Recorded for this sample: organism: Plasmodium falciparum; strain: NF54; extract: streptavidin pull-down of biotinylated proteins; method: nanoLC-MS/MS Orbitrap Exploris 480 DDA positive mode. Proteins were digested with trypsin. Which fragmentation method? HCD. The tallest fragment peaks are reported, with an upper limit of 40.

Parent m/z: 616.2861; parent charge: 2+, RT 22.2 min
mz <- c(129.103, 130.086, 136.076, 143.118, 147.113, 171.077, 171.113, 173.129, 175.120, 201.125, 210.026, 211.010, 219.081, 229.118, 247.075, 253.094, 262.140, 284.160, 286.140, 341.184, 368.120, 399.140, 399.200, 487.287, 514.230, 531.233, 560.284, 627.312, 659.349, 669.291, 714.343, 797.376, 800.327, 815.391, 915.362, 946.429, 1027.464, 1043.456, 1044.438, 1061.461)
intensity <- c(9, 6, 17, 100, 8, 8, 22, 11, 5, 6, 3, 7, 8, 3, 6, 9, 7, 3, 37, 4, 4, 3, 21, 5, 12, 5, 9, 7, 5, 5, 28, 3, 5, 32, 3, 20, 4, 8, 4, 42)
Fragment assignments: 129.103 -> y1-H2O, 130.086 -> y1-NH3, 143.118 -> a2, 147.113 -> y1, 171.113 -> b2, 173.129 -> internal-SL-CO, 201.125 -> internal-SL, 219.081 -> internal-DM-CO, 229.118 -> internal-ID, 247.075 -> internal-DM, 253.094 -> internal-DH, 262.140 -> y2, 286.140 -> b3, 368.120 -> internal-DHD, 399.200 -> y3, 514.230 -> y4, 531.233 -> y9^2, 627.312 -> y5, 714.343 -> y6, 797.376 -> y7-H2O, 815.391 -> y7, 946.429 -> y8, 1043.456 -> y9-H2O, 1044.438 -> y9-NH3, 1061.461 -> y9
Best candidate: GIDMTSLDHDK - 99%
Mods: none
Calculated mass: 1230.5551 Da